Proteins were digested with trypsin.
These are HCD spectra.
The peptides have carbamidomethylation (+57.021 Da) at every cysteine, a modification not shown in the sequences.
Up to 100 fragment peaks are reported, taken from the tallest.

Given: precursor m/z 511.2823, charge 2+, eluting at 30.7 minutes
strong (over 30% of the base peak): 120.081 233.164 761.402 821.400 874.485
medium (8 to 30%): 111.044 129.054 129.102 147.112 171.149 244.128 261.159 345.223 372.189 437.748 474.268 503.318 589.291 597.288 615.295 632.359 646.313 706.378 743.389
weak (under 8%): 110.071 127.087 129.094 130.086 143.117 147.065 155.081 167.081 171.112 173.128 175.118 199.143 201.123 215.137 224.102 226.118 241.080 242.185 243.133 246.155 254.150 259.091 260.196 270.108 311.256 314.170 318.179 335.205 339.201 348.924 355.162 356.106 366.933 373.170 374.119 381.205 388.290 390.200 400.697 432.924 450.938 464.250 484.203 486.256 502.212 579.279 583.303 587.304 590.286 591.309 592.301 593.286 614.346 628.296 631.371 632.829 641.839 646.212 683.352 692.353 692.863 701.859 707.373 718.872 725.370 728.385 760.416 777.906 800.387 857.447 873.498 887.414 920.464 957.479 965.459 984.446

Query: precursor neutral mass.
It is 1020.550 Da, since (m/z − 1.00728) × 2 gives that value.

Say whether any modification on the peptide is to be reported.
Yes, modified as follows: deamidation on N5.

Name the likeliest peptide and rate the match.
{"FLEEN(deam)KIK": 0.99}

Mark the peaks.
120.08 F immonium
129.10 y1-H2O
130.09 y1-NH3
147.11 y1
215.14 int(LE-CO)
233.16 a2
241.08 int(EE-H2O)
242.19 y2-H2O
243.13 int(LE)
244.13 int(N(deam)K)
259.09 int(EE)
260.20 y2
261.16 b2
356.11 int(EEN(deam)-H2O)
372.19 b3-H2O
373.17 b6-NH3++
374.12 int(EEN(deam))
381.21 y6++
388.29 y3
390.20 b3
437.75 y7++
486.26 int(EN(deam)KI)
502.21 int(EEN(deam)K)
503.32 y4
614.35 y5-H2O
632.36 y5
743.39 y6-H2O
761.40 y6
874.49 y7

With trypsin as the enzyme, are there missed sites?
Missed cleavages: 1; C-terminal to K6.

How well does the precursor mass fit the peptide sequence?
Error +0.9 ppm vs. calculated m/z 511.2819.

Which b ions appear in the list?
b2 and b3.